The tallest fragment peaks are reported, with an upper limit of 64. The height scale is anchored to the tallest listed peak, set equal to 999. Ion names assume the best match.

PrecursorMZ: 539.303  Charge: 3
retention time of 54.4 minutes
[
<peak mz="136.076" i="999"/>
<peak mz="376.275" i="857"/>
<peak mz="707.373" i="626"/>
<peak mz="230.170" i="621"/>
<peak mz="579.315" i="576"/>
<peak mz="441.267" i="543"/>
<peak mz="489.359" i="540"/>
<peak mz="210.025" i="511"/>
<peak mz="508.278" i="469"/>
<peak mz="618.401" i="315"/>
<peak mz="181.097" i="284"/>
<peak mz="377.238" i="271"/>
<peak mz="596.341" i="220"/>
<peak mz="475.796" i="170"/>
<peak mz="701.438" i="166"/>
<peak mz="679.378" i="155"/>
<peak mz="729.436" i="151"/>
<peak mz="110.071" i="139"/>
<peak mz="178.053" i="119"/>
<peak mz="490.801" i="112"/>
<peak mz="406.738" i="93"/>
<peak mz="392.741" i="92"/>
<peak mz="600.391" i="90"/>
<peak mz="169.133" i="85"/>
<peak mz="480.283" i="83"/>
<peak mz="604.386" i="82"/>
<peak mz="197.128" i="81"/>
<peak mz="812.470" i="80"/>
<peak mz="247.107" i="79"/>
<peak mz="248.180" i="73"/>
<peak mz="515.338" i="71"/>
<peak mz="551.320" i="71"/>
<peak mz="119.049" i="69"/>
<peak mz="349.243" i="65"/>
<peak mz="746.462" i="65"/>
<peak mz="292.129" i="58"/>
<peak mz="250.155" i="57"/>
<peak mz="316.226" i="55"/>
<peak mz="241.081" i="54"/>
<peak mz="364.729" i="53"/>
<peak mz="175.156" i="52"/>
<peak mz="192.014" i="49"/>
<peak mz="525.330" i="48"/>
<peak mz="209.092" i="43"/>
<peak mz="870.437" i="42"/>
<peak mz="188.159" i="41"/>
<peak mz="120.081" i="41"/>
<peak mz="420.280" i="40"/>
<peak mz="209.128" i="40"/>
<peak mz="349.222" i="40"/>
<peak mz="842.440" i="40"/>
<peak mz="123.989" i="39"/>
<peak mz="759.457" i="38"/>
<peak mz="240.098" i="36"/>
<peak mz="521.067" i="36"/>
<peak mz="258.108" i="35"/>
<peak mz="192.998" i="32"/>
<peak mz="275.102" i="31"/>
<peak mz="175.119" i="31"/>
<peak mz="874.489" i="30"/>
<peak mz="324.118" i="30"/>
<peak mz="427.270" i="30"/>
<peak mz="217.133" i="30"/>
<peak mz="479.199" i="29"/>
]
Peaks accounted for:
376.275  y1
489.359  y2
618.401  y3
746.462  y4
377.238  b1
508.278  b2
579.315  b3
707.373  b4
870.437  b5
600.391  y3-H2O
729.436  y4-NH3
364.729  y4-H2O^2
349.243  a1
480.283  a2
551.320  a3
679.378  a4
842.440  a5
240.098  internal QE-H2O
258.108  internal QE
292.129  internal QY
120.081  imm. F
136.076  imm. Y
230.170  intact tag
Proposed sequence: [+229.1629]-FMAQYQELK[+229.1629], 99%
Modified residues: a TMT 6/10/11-plex tag on the N-terminus and a TMT 6/10/11-plex tag on K9 | Monoisotopic mass: 1614.8845 Da | Backbone bonds with an ion: 8 of 8 | Measured neutral mass: 1614.887 Da

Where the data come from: Protein cleavage by trypsin.